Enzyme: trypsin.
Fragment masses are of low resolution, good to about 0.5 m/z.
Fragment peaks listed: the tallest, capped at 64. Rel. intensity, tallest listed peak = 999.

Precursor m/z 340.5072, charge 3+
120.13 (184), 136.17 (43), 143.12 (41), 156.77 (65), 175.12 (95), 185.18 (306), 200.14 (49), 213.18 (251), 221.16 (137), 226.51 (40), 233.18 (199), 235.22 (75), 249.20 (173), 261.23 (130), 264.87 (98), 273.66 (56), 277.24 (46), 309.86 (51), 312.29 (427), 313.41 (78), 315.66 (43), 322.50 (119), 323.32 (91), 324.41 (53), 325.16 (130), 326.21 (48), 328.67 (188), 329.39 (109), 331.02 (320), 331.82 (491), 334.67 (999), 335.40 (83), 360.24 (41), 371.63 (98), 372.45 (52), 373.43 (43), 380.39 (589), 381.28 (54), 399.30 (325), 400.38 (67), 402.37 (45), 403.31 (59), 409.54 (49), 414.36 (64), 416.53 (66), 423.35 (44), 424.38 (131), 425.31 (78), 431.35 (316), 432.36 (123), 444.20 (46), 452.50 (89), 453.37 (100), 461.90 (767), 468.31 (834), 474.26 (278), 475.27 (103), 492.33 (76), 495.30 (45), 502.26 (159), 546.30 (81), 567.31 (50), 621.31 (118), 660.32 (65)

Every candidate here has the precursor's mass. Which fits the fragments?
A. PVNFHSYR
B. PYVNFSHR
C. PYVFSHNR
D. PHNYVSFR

PYVNFSHR, listed as B. b and y ions matched to peaks: 5 for A, 16 for B, 9 for C and 6 for D.

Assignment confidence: near certain
Peak labels:
120.13 → F immonium
136.17 → Y immonium
175.12 → y1
221.16 → y5+++
233.18 → a2
261.23 → b2
264.87 → y4-H2O++
312.29 → y2
331.02 → y5++
334.67 → parent-H2O+++
360.24 → b3
380.39 → y6++
399.30 → y3
400.38 → y3 M+1
423.35 → b7++
461.90 → y7++
474.26 → b4
475.27 → b4 M+1
546.30 → y4
621.31 → b5
660.32 → y5